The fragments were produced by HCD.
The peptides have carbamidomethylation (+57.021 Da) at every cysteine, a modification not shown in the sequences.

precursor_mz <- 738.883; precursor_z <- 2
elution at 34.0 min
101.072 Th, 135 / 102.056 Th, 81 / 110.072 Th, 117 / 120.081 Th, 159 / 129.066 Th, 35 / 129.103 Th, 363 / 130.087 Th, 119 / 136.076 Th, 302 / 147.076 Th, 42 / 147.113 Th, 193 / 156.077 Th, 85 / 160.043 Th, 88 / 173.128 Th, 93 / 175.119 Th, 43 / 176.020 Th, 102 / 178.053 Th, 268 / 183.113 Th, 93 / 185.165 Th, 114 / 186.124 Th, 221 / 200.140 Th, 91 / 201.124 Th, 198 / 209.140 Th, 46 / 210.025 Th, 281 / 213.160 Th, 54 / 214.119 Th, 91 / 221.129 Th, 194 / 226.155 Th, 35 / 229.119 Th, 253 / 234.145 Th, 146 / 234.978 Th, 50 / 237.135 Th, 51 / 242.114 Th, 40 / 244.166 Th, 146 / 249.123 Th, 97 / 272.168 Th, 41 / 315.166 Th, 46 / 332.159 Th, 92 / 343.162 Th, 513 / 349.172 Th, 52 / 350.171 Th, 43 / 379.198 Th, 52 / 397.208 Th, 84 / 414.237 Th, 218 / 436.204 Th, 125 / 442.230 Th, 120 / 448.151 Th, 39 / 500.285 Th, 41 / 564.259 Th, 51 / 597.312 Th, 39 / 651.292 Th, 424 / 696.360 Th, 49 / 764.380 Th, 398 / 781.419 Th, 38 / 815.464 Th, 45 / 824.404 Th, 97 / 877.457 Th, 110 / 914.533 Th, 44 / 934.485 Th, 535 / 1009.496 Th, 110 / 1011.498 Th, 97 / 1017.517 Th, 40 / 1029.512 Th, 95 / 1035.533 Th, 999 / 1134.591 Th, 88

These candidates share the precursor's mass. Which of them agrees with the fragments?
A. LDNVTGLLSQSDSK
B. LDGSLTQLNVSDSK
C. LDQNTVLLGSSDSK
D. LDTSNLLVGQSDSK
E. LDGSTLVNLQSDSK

A.

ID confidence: 0.99
Assigned peaks:
| m/z | ion |
|---|---|
| 147.113 | y1 |
| 234.145 | y2 |
| 349.172 | y3 |
| 436.204 | y4 |
| 564.259 | y5 |
| 651.292 | y6 |
| 764.380 | y7 |
| 877.457 | y8 |
| 934.485 | y9 |
| 1035.533 | y10 |
| 1134.591 | y11 |
| 229.119 | b2 |
| 343.162 | b3 |
| 442.230 | b4 |
| 129.103 | y1-H2O |
| 130.087 | y1-NH3 |
| 1017.517 | y10-H2O |
| 696.360 | b7-NH3 |
| 201.124 | a2 |
| 315.166 | a3 |
| 414.237 | a4 |
| 186.124 | internal NV-CO |
| 214.119 | internal NV |
| 101.072 | immonium Q |